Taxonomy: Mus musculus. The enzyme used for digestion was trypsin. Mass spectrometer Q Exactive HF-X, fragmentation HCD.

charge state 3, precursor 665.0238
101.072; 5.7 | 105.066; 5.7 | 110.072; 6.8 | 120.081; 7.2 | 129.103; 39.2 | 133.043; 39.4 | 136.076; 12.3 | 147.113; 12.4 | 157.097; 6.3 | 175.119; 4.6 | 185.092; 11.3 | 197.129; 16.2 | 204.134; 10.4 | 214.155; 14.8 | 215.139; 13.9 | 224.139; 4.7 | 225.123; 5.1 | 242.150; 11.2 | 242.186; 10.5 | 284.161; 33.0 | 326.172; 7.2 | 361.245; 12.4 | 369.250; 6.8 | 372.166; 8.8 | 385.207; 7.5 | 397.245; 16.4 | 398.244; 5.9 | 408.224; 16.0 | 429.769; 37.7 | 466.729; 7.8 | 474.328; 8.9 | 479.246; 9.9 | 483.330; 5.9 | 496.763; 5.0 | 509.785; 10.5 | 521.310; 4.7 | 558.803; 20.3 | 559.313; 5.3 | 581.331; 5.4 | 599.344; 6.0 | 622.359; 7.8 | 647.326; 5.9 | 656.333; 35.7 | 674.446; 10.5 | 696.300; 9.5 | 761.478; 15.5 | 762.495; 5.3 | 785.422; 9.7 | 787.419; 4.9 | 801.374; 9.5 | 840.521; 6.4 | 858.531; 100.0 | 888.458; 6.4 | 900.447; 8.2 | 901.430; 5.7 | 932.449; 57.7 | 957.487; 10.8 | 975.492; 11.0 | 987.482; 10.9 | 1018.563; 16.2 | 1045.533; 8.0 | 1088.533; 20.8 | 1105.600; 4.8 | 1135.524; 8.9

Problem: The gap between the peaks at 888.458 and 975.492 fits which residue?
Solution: Taking the difference yields 87.034, in agreement with serine (S), residue mass 87.032.

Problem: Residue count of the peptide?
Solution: 18 residues.

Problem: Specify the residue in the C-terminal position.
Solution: Lysine (K)

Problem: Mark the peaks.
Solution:
y1 +K 147.113
y3 +TL 361.245
y4 +I 474.328
y6 +SI 674.446
y7 +S 761.478
y8 +P 858.531
y8²⁺ 429.769
y9 +C(+57.02) 1018.563
y9²⁺ 509.785
y10 +S 1105.600
b2 +LK 242.186
b4 +LQ 483.330
b7 +GSC(+57.02) 787.419
b8 +T 888.458
b9 +S 975.492
b10 +C(+57.02) 1135.524
y1-H2O 129.103
y8-H2O 840.521
b7-H2O²⁺ 385.207
b9-H2O 957.487
b9-H2O²⁺ 479.246
int. PSSIIT 599.344
Q immonium 101.072
C(cam) immonium 133.043

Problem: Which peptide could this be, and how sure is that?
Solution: LKLQGSC(+57.02)TSC(+57.02)PSSIITLK
Confidence: 0.99
Probable second peptide in the scan: SPVLPEEAPFSR, charge 2, m/z 664.85; its peaks: y1 175.119, b2 185.092, b3 284.161, b4 397.245, y8 932.449, y9 1045.533